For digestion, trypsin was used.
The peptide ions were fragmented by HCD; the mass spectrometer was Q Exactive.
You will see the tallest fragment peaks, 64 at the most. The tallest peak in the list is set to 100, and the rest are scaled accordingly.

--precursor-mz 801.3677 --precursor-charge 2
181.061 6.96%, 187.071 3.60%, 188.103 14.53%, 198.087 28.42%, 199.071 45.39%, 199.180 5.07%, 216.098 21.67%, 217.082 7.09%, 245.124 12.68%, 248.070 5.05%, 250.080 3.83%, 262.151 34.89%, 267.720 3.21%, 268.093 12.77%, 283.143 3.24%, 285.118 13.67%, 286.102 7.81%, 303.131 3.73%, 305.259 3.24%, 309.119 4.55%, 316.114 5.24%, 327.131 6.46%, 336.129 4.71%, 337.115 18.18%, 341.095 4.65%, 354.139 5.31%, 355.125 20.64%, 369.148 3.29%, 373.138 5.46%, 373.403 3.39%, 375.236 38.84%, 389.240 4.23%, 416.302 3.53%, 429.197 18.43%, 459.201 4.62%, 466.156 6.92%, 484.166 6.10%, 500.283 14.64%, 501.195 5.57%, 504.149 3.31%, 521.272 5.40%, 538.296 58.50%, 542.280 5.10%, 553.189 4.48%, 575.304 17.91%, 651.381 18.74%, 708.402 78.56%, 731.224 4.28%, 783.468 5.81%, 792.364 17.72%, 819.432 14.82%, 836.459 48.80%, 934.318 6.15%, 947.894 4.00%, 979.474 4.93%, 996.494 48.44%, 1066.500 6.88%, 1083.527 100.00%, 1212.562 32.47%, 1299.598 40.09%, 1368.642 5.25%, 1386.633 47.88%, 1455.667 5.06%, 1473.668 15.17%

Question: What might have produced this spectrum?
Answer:
1. QSSSESC[+57.0215]QGLYLSR (0.99)

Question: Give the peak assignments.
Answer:
188.103 → a2
198.087 → b2-H2O
199.071 → b2-NH3
216.098 → b2
217.082 → int(SE)
245.124 → y2-NH3
248.070 → int(SC[+57.0215])
262.151 → y2
285.118 → b3-H2O
286.102 → b3-NH3
303.131 → b3
373.138 → b4-NH3
375.236 → y3
459.201 → int(C[+57.0215]QGL)
501.195 → b5-H2O
521.272 → y4-NH3
538.296 → y4
651.381 → y5
708.402 → y6
792.364 → p-H2O^2
819.432 → y7-NH3
836.459 → y7
934.318 → b9-NH3
979.474 → y8-NH3
996.494 → y8
1066.500 → y9-NH3
1083.527 → y9
1212.562 → y10
1299.598 → y11
1386.633 → y12
1455.667 → y13-H2O
1473.668 → y13